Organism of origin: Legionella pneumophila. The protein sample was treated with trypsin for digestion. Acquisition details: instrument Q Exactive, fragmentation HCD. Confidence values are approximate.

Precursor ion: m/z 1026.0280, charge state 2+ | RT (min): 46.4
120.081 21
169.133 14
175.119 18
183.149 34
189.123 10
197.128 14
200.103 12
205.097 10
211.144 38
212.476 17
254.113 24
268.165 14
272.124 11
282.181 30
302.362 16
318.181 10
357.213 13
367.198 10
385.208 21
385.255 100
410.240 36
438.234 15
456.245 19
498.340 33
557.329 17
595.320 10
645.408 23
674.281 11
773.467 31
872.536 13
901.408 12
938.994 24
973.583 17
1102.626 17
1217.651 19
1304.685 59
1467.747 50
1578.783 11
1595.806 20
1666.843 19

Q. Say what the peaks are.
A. 175.119 y_1; 385.255 y_3; 498.340 y_4; 645.408 y_5; 773.467 y_6; 872.536 y_7; 973.583 y_8; 1102.626 y_9; 1217.651 y_10; 1304.685 y_11; 1467.747 y_12; 1595.806 y_13; 1666.843 y_14; 938.994 y_16(2+); 272.124 b_3; 385.208 b_4; 456.245 b_5; 1578.783 y_13-NH3; 254.113 b_3-H2O; 367.198 b_4-H2O; 438.234 b_5-H2O; 357.213 a_4; 183.149 int(PL-CO); 200.103 int(AQ); 211.144 int(PL); 282.181 int(PLA); 410.240 int(PLAQ); 120.081 imm(F)

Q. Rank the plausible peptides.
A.
  SSPLAQYSDETVQFLPLR 0.99

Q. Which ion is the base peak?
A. m/z 385.255: y_3, the last 3 residues (PLR), charge 1+.